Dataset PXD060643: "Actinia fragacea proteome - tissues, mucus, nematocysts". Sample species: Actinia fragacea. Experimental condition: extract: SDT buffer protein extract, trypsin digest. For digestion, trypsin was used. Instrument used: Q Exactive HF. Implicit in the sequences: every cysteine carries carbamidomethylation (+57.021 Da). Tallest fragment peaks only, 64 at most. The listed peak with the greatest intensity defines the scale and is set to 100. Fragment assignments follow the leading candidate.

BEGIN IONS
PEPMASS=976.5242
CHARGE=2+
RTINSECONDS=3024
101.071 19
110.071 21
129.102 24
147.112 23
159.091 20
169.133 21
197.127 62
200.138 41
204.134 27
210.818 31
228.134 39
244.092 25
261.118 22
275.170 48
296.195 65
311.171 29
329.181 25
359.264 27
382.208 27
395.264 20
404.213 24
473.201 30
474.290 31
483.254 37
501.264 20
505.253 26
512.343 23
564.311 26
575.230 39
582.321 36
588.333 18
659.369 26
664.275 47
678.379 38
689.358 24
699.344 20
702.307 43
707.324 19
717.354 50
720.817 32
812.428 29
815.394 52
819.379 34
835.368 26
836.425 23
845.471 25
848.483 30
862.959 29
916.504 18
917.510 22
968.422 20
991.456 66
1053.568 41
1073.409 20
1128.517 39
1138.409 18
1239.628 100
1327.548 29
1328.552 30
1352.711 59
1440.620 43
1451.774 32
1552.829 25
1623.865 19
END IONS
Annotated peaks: immonium H at 110.07, y1-H2O at 129.10, y1 at 147.11, a2 at 200.14, y2 at 204.13, b2 at 228.13, y3 at 275.17, b3-H2O at 311.17, b3 at 329.18, b4-H2O at 382.21, y4 at 404.21, b5-H2O at 483.25, b5 at 501.26, b6-H2O at 582.32, y6 at 588.33, y7 at 659.37, y17^2 at 812.43, y9 at 845.47, y18^2 at 862.96, y10 at 916.50, y11 at 1053.57, y13 at 1239.63, y14 at 1352.71, y15 at 1451.77, y16 at 1552.83, y17 at 1623.87
Suggested sequence: NLTATVLGEHASVAALEAGK, probability 0.99
Elemental formula: C84H142N24O29 | Matched intensity: 41% | Cleavages seen: 15 of 19 | Protein: 3-ketoacyl-CoA thiolase, mitochondrial-like (LOC116307168, A0A6P8J7X2) | Protein positions: 26-45